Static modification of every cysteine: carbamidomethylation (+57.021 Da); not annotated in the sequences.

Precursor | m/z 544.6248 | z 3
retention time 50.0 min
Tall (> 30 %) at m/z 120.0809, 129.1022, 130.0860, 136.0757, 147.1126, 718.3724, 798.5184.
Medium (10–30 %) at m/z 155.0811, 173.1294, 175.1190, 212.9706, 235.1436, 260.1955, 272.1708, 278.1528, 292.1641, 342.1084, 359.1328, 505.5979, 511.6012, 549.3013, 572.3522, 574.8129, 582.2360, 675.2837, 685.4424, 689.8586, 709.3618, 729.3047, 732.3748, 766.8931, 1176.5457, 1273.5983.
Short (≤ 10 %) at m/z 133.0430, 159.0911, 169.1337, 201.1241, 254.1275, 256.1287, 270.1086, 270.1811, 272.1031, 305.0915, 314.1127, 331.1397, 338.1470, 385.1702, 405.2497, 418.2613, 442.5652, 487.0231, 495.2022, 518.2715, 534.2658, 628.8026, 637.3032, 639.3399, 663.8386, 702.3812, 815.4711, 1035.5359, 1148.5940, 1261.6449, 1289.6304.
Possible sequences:
- VPGTEIFRPCSGAIK (confidence 99%)
Modifications: only the fixed ones
Backbone bonds with an ion: 9 of 14
Neutral mass: 1630.853 Da
Order not shown by the fragments: F7-R8, P9-A13
Peak assignments: y1-18 at 129.10, y1 at 147.11, y13^2 at 718.37, y1-17 at 130.09, imm F at 120.08, y2 at 260.20, y7 at 732.37, y14^2 at 766.89, y12^2 at 689.86, y14^3 at 511.60, y10^2 at 574.81, y13-18^2 at 709.36, internal PGTE at 385.17, internal PGT at 256.13, imm C(cam) at 133.04, a2 at 169.13, internal CSG at 305.09, y11^2 at 639.34, y9^2 at 518.27, y9 at 1035.54

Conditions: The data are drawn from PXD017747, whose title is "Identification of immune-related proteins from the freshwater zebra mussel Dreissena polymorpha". Species sampled: Dreissena polymorpha. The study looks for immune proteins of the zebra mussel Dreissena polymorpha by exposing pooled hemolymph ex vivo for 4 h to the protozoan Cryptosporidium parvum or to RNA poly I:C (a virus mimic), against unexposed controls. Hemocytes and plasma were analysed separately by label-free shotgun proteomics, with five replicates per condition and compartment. Digestion: trypsin. Source instrument: Q Exactive HF.